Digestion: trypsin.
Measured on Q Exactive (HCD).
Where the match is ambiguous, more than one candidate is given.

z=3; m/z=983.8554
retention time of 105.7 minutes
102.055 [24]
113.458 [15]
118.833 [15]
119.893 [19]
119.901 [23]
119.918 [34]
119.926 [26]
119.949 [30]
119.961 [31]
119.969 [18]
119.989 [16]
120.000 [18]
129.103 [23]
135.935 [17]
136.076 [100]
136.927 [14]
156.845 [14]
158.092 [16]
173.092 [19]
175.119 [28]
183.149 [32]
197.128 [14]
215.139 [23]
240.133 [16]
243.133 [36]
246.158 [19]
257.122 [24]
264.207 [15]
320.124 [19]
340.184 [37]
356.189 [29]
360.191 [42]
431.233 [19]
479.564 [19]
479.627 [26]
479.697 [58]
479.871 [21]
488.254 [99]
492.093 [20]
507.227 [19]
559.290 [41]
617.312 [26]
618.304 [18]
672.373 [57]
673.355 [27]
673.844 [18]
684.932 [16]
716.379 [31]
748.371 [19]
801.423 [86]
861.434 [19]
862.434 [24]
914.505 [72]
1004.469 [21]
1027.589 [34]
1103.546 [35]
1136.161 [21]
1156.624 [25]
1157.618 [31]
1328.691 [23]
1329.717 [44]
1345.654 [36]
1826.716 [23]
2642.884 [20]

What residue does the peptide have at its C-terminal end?
Arginine [R].

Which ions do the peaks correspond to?
102.055 Imm-E; 129.103 a(2); 136.076 Imm-Y; 158.092 y(1)-NH3; 175.119 y(1); 246.158 y(2); 257.122 internal NAA; 356.189 b(5); 360.191 internal PVY; 431.233 y(4); 488.254 y(5); 507.227 internal PVYM(ox); 559.290 y(6); 672.373 y(7); 801.423 y(8); 914.505 y(9); 1004.469 b(11); 1027.589 y(10); 1103.546 b(12); 1156.624 y(11); 1157.618 y(11) iso1; 1328.691 y(13); 1345.654 b(14)

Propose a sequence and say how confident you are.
{"VGAGAPVYM(ox)AAVLEYLTAEILELAGNAAR": "99%"}

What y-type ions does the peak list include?
y1, y2, y4, y5, y6, y7, y8, y9, y10, y11 and y13.

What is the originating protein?
Histone H2A type 2-A (H2AC18, Q6FI13), residues 44 to 72 (other genes whose proteins hold it: 1).